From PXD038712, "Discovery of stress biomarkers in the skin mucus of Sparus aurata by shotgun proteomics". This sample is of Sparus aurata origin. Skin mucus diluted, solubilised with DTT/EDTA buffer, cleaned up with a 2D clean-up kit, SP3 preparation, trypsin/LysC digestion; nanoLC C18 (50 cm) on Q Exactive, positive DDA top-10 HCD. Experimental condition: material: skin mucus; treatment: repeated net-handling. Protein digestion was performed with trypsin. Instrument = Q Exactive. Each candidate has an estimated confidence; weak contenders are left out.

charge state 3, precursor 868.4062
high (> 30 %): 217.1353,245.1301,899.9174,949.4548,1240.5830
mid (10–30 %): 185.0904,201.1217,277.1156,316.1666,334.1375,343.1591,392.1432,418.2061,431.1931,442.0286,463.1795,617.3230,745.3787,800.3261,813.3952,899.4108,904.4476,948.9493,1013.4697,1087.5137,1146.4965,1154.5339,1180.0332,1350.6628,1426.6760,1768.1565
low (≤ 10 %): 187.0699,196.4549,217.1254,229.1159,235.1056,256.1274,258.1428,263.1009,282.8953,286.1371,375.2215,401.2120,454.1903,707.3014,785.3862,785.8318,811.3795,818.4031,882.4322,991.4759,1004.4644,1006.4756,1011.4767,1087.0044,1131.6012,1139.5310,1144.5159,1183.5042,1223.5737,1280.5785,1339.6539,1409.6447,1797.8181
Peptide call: MLADFEVGDAQSVTQEHQQNVEK
Confidence: very strong
Also possible: none found
Modified residues: none | Monoisotopic mass: 2602.1969 Da | Mass error: -0.1 ppm | Backbone bonds with an ion: 16 of 22 | Protein: Conserved oligomeric Golgi complex subunit 4 (COG4, A0A671UC72) | Location: 369-391 | Protein's organism: Sparus aurata | Order not shown by the fragments: M1-L2, G8-D9, A10-Q11, Q19-N20, V21-K23
Fragment assignments:
m/z 187.0699: AD internal
m/z 201.1217: VT internal
m/z 217.1353: a2
m/z 229.1159: EV internal
m/z 235.1056: DF-CO internal
m/z 245.1301: b2
m/z 258.1428: y2-H2O
m/z 263.1009: DF internal
m/z 277.1156: FE internal
m/z 286.1371: EVG internal
m/z 316.1666: b3
m/z 334.1375: ADF internal
m/z 343.1591: NVE internal
m/z 375.2215: y3
m/z 392.1432: DFE internal
m/z 431.1931: b4
m/z 463.1795: ADFE internal
m/z 617.3230: y5
m/z 707.3014: b6
m/z 745.3787: y6
m/z 813.3952: y14++
m/z 882.4322: y7
m/z 899.4108: y16++
m/z 899.9174: y16++ M+1
m/z 948.9493: y17++
m/z 949.4548: y17++ M+1
m/z 1004.4644: y18-H2O++
m/z 1011.4767: y8
m/z 1013.4697: y18++
m/z 1087.0044: y19++
m/z 1087.5137: y19++ M+1
m/z 1139.5310: y9
m/z 1144.5159: y20++
m/z 1180.0332: y21++
m/z 1240.5830: y10
m/z 1339.6539: y11
m/z 1409.6447: y12-NH3
m/z 1426.6760: y12
m/z 1797.8181: y16